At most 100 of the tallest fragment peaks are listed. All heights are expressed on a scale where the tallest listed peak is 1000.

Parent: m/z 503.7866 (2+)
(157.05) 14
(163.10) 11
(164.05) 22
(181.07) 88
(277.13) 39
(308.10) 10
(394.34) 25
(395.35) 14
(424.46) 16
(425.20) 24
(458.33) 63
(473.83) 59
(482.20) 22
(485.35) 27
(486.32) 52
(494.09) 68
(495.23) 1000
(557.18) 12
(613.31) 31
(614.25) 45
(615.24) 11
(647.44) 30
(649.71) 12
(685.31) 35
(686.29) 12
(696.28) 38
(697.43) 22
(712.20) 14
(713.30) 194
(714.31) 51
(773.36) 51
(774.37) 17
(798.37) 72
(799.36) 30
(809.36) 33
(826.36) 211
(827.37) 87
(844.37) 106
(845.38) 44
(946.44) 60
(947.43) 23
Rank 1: R(+6.02)AC(+57.02)YGVLR(+6.02)
Confidence: 0.99
Could also be: none close
Formula: C30[13C]12H71N15O11S
Precursor mass error: +0.6 ppm
Protein match: Small ribosomal subunit protein uS3 (RPS3, P23396)
Species: Homo sapiens
Precursor neutral mass: 1005.559 Da
Order taken from the database: none
Matched peaks: b7 (826.36), b6 (713.30), y7 (844.37), y1 (181.07), a7 (798.37), y6 (773.36), b6 isotope (714.31), b5 (614.25), y7 isotope (845.38), y2-17 (277.13), b6-17 (696.28), a6 (685.31), b7-17 (809.36), y5 (613.31), b6-17 isotope (697.43), y1-17 (164.05), y6 isotope (774.37), b4 (557.18), b5 isotope (615.24), y1-18 (163.10)

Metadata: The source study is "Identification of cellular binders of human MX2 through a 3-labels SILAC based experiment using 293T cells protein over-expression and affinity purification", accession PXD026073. Source species: Homo sapiens. Experimental condition: strain: 293T; material: cell lysate; extract: streptavidin affinity purification. Proteins were cut into peptides with trypsin. MS instrument: LTQ Orbitrap Velos. Fragment tolerance: 0.5 m/z.